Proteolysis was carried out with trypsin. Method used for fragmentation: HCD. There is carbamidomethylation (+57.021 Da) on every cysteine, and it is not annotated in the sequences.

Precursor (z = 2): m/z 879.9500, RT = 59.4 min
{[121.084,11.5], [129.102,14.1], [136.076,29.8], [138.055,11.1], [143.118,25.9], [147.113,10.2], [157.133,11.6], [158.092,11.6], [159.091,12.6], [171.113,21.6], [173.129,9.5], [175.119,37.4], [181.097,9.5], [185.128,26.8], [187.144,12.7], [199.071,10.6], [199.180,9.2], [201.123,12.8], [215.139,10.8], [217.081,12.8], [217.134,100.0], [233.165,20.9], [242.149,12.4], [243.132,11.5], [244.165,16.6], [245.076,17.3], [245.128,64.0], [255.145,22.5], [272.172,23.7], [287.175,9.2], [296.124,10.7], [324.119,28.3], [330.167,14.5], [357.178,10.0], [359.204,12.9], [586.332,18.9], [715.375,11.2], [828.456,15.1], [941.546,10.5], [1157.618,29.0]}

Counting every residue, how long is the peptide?
15 residues long.

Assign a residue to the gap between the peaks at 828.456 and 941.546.
Here the gap is 113.090, a match for leucine or isoleucine (L/I) with its residue mass of 113.084.

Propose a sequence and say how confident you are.
EDPFISEILENLSPR
How sure: confident, 99%

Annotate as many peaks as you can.
y1	175.119
y2	272.172
y3	359.204
y5	586.332
y6	715.375
y7	828.456
y8	941.546
y10	1157.618
b2	245.076
y1-NH3	158.092
y2-NH3	255.145
b3-H2O	324.119
a2	217.081
int. ISE	330.167
int. LEN	357.178

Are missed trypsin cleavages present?
No missed sites.